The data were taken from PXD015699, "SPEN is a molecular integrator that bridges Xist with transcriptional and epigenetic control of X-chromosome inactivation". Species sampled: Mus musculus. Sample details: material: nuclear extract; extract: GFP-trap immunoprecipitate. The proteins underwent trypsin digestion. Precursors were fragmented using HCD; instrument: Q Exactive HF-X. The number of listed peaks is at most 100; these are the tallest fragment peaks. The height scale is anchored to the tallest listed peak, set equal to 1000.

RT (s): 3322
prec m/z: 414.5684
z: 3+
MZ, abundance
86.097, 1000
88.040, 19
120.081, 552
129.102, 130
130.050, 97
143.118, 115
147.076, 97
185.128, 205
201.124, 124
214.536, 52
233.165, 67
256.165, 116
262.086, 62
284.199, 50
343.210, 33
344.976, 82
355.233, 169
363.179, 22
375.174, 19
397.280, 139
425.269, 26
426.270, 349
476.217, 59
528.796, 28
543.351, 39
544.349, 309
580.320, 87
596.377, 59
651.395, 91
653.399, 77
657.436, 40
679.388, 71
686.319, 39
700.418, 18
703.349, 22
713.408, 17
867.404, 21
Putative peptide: TLM[Oxidation]NLGGLAVAR[Label:13C(6)15N(4)]
Est. probability: 99%
Lower-ranked matches: none in contention
Modifications: oxidation on M3 and a heavy SILAC label on R12 | Intensity explained: 49% | Source protein: Transgelin-2 (Tagln2, Q9WVA4)
Fragment assignments:
- immonium L/I, 86.097
- y4+, 426.270
- y1+, 185.128
- y3+, 355.233
- y2+, 256.165
- y7+, 653.399
- internal M[Oxidation]N, 262.086
- y6+, 596.377
- b4+, 476.217
- internal LAV, 284.199
- b7-NH3+, 686.319
- b7+, 703.349